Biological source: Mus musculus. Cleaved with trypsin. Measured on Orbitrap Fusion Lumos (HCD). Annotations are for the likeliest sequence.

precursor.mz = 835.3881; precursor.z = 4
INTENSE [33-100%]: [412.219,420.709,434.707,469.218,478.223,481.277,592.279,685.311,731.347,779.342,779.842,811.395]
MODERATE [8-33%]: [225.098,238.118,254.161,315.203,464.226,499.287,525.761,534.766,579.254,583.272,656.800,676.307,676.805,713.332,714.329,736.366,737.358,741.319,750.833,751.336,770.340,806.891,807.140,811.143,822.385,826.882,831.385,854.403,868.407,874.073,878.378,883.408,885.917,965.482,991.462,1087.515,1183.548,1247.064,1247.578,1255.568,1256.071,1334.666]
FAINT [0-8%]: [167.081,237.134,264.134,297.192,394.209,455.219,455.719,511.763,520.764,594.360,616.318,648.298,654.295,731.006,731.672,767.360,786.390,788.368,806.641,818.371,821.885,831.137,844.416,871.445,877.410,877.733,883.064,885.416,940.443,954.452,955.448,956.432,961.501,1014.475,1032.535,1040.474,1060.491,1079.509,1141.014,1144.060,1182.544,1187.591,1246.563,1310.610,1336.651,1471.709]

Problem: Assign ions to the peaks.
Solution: 315.203 is y3 +PAK; 579.254 is y5 +PS[+79.9663]; 254.161 is b2 +RP; 616.318 is b5 +FTN; 731.347 is b6 +D; 868.407 is b7 +H; 434.707 is b7(2+); 478.223 is b8(2+) +S; 534.766 is b9(2+) +L; 1183.548 is b10 +D; 592.279 is b10(2+); 656.800 is b11(2+) +E; 685.311 is b12(2+) +G; 750.833 is b13(2+) +M; 779.342 is b14(2+) +G; 885.416 is b16(2+) +LV; 1255.568 is b23(2+); 883.064 is b24(3+) +H; 297.192 is y3-H2O; 481.277 is y5-H3PO4; 594.360 is y6-H3PO4; 811.395 is y7-H2O; 1334.666 is y13-H3PO4; 736.366 is y14-H3PO4(2+); 237.134 is b2-NH3; 713.332 is b6-H2O; 469.218 is b8-H2O(2+); 525.761 is b9-H2O(2+); 583.272 is b10-H2O(2+); 770.340 is b14-H2O(2+); 826.882 is b15-H2O(2+); 1182.544 is b22-NH3(2+); 1246.563 is b23-H2O(2+); 1247.064 is b23-NH3(2+); 831.137 is precursor-NH3(4+); 225.098 is int(HS); 751.336 is b13(2+)+i; 779.842 is b14(2+)+i; 831.385 is precursor-NH3(4+)+i; 885.917 is b16(2+)+i; 1256.071 is b23(2+)+i

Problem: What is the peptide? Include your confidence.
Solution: RPFTNDHSLDEGMGLVHSNTATEHIPS[+79.9663]PAK
Conf.: 99%
Next best: n/a